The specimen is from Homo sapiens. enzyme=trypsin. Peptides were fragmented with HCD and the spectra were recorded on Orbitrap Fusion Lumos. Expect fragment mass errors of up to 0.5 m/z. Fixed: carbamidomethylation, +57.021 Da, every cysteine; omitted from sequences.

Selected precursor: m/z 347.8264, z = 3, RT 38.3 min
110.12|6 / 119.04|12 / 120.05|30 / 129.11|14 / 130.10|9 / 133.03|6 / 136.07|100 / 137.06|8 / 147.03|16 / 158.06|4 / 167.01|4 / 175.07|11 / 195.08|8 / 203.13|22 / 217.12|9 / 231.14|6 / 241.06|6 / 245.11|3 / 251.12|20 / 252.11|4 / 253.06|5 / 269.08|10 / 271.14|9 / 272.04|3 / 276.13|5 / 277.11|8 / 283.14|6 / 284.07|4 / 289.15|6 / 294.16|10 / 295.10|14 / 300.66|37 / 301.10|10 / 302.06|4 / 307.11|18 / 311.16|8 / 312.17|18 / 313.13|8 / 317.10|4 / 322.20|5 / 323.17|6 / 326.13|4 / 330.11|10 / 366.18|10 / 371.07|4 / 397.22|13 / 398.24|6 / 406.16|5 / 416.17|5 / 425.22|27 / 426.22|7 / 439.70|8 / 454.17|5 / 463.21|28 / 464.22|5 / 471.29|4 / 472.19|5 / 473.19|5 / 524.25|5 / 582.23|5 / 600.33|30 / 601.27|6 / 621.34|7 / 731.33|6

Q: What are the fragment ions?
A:
y1	147.03
y2	307.11
y3	406.16
y4	463.21
y5	600.33
y5^2	300.66
y6	731.33
y6^2	366.18
b2	311.16
y1-H2O	129.11
y2-H2O	289.15
a2	283.14
H immonium	110.12
F immonium	120.05
Y immonium	136.07
y4 M+1	464.22
y5 M+1	601.27

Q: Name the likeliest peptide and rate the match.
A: YFMHGVCK
Probability: 99%
Close rivals: none found

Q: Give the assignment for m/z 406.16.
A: The peak at m/z 406.16 is the ion y3, which here means the last 3 residues (VCK), charge 1+.

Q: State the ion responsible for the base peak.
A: That's Y immonium at m/z 136.07, in other words the immonium ion of tyrosine.